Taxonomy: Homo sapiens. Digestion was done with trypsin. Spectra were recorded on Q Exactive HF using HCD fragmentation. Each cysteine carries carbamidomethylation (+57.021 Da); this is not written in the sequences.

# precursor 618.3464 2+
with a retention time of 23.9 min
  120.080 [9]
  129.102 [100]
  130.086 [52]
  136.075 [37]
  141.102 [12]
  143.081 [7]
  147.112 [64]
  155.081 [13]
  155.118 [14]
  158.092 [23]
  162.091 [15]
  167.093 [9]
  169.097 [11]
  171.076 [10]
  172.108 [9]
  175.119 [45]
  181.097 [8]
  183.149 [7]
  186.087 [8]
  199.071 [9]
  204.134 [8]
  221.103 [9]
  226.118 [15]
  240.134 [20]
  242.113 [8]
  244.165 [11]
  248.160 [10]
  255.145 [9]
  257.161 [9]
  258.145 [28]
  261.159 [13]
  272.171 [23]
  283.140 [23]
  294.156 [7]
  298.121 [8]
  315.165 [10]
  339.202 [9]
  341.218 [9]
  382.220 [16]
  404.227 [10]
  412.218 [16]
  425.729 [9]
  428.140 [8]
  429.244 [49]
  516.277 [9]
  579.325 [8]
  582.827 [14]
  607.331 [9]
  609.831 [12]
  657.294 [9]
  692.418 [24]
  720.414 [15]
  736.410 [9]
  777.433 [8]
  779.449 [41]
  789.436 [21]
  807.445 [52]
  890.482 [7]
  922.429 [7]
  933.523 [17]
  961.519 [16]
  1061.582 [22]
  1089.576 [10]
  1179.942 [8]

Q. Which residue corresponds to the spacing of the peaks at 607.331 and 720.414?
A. gap=113.083; residue=leucine or isoleucine (L/I); residue mass=113.084

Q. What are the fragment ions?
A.
147.112 y1 +K
429.244 y4 +PGQ
516.277 y5 +S
582.827 y11^2
169.097 b2 +AP
226.118 b3 +G
382.220 b4 +R
607.331 b6 +PQ
720.414 b7 +L
807.445 b8 +S
404.227 b8^2
961.519 b10 +PG
1089.576 b11 +Q
129.102 y1-H2O
130.086 y1-NH3
257.161 y2-H2O
258.145 y2-NH3
315.165 y3-NH3
412.218 y4-NH3
789.436 b8-H2O
141.102 a2
692.418 a7
779.449 a8
933.523 a10
1061.582 a11
609.831 precursor-NH3^2
242.113 int. SPG
283.140 int. PGQ
339.202 int. PQL

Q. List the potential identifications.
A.
#1 APGRPQLSPGQK	confident